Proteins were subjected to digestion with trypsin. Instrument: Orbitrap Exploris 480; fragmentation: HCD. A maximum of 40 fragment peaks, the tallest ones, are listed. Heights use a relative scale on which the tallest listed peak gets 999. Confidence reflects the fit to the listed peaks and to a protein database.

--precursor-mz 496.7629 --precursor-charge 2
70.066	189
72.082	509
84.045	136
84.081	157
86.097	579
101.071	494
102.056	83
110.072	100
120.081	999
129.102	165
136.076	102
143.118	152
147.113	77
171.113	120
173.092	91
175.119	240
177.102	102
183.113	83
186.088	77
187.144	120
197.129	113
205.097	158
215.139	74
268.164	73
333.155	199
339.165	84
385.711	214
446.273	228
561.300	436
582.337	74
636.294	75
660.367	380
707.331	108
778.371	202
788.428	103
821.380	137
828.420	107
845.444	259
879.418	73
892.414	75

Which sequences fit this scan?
{"FGQVDSALR": "99%"}

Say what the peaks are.
120.081 Imm-F, 86.097 Imm-L/I, 72.082 Imm-V, 101.071 Imm-Q, 561.300 y5, 660.367 y6, 845.444 y8, 175.119 y1, 446.273 y4, 385.711 y7-H2O 2+, 333.155 b3, 205.097 b2, 84.045 Imm-Q-NH3, 828.420 y8-NH3, 788.428 y7, 177.102 a2, 186.088 int(GQ)
Probable co-eluting peptide: LTAAQAMMR, charge 2, m/z 496.75; its peaks: 215.139 b2, 636.294 y5, 707.331 y6, 778.371 y7, 879.418 y8